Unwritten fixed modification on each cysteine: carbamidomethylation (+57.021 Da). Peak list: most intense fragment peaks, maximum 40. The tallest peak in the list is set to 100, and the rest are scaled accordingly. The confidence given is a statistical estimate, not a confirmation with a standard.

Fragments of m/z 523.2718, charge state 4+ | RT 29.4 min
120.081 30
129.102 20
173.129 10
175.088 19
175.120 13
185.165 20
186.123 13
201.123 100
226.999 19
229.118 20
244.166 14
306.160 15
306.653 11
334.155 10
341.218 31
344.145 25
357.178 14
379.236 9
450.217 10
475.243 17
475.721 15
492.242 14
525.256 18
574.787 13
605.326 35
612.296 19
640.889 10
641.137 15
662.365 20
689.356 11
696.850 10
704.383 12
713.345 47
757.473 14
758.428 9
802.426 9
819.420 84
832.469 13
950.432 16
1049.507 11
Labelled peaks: 120.081 = imm. F | 175.120 = y(1) | 185.165 = a(2) | 341.218 = b(3) | 475.721 = y(8)++ | 525.256 = y(9)++ | 574.787 = y(10)++ | 696.850 = y(12)++ | 950.432 = y(8) | 1049.507 = y(9)
Candidates, best first: {"IVQKNDPFVVDCSDKLGR": 0.90}
Calculated mass: 2089.0626 Da | Backbone bonds with an ion: 6 of 17 | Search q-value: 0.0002 | Measured neutral mass: 2089.058 Da

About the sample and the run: The sample originates from Homo sapiens. The enzyme used for digestion was trypsin. The mass spectrometer used was Orbitrap Exploris 480, with HCD as the fragmentation method.